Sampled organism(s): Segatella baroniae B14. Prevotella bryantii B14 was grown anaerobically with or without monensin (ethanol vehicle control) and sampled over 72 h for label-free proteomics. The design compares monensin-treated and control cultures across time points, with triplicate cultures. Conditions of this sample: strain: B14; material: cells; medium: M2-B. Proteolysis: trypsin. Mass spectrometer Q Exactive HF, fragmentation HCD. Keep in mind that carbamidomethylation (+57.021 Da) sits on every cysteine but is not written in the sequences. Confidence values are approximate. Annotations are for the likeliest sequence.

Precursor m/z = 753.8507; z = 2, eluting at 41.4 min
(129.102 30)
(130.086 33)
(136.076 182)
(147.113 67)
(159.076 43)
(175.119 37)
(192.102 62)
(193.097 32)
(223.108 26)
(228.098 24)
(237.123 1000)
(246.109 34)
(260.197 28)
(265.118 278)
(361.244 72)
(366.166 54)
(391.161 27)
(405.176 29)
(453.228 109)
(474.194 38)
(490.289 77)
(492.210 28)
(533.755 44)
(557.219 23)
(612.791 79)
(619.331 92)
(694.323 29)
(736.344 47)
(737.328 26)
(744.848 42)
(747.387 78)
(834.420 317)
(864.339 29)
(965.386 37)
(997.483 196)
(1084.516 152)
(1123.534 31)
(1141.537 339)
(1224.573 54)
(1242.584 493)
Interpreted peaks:
- 147.113: y(1)
- 260.197: y(2)
- 361.244: y(3)
- 490.289: y(4)
- 619.331: y(5)
- 747.387: y(6)
- 834.420: y(7)
- 997.483: y(8)
- 1084.516: y(9)
- 1141.537: y(10)
- 1242.584: y(11)
- 265.118: b(2)
- 366.166: b(3)
- 129.102: y(1)-18
- 130.086: y(1)-17
- 533.755: y(9)-18^2+
- 1123.534: y(10)-18
- 1224.573: y(11)-18
- 612.791: y(11)-18^2+
- 694.323: y(12)-18^2+
- 405.176: b(4)-18
- 492.210: b(5)-18
- 237.123: a(2)
- 744.848: precursor-18^2+
- 159.076: int. TG
- 228.098: int. TGS-18
- 246.109: int. TGS
- 136.076: imm(Y)
Top candidate: TYTGSYSQEETIK
Assignment confidence: 99%
Mods: none
Precursor mass error: -1.1 ppm
Intensity explained: 89%
Backbone bonds with an ion: 11 of 12
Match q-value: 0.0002
Source protein: SusD/RagB family protein (PBR_2401, D8DUK8)
Residues: 486-498
Protein's organism: Segatella baroniae
Observed mass: 1505.687 Da